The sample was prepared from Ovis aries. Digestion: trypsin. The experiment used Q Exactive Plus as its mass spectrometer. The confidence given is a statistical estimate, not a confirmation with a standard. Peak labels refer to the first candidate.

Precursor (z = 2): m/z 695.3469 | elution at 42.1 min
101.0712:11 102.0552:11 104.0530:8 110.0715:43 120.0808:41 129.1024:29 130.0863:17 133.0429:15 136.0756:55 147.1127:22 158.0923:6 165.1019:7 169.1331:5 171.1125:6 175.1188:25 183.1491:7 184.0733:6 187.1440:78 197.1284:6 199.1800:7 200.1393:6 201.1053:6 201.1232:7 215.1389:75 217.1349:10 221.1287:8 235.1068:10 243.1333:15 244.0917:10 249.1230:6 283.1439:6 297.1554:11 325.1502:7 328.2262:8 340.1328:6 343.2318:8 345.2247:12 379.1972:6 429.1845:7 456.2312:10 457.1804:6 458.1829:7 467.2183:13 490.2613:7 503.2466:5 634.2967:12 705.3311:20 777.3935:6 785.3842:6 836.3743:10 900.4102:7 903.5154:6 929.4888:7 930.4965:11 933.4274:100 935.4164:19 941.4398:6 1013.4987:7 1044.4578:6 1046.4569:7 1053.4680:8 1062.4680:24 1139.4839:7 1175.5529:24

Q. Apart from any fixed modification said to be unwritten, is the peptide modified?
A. Yes. Modification(s): carbamidomethylation on C8.

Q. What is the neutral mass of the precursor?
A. Neutral mass: 1388.679 Da; formula: (m/z − 1.00728) × 2.

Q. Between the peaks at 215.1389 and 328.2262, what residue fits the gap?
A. gap=113.0873; residue=leucine or isoleucine (L/I); residue mass=113.0841

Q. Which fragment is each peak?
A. y(1) at 175.1188; y(3) at 345.2247; y(5) at 634.2967; y(6) at 705.3311; y(7) at 836.3743; y(8) at 933.4274; y(8)++ at 467.2183; y(9) at 1062.4680; y(10) at 1175.5529; b(2) at 215.1389; b(3) at 328.2262; y(1)-NH3 at 158.0923; y(9)-H2O at 1044.4578; b(2)-H2O at 197.1284; a(2) at 187.1440; internal-GL at 171.1125; internal-IE at 243.1333; E immonium at 102.0552; M immonium at 104.0530; C(cam) immonium at 133.0429

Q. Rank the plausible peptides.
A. TIIEPMAC[+57.0215]EGLR [very strong]

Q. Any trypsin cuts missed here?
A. Count: 0.

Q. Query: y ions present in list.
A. y1, y3, y5, y6, y7, y8, y9 and y10.